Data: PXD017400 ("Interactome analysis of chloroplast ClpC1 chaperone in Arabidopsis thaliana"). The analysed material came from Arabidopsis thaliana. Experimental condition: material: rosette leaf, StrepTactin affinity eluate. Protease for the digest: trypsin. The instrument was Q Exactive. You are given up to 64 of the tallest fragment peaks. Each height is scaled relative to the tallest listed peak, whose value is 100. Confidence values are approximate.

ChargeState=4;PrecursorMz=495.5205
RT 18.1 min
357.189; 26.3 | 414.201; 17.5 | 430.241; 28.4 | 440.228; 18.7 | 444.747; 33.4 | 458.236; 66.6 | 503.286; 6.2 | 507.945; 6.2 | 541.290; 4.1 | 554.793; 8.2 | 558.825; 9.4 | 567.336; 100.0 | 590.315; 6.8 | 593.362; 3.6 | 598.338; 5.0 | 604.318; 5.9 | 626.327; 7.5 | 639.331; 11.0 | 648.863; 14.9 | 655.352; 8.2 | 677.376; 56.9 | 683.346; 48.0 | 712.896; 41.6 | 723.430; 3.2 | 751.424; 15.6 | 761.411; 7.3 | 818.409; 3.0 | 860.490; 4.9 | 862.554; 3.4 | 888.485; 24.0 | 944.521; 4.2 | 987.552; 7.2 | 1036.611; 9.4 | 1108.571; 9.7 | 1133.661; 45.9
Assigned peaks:
ion	m/z
b(3)	357.189
a(4)	430.241
b(4)-H2O	440.228
b(4)	458.236
y(13)³⁺	507.945
int(PC[+71.0371]IR)	541.290
y(9)-NH3²⁺	558.825
y(9)²⁺	567.336
b(6)	626.327
y(10)²⁺	648.863
a(7)	655.352
y(11)²⁺	677.376
b(7)	683.346
y(12)²⁺	712.896
int(PC[+71.0371]IRPI)	751.424
y(13)²⁺	761.411
y(7)	862.554
y(8)	1036.611
y(9)	1133.661
Suggested sequence: RAETPAGYPC[+71.0371]IRPIHVK (likely, 80%)
Neutral mass: 1978.053 Da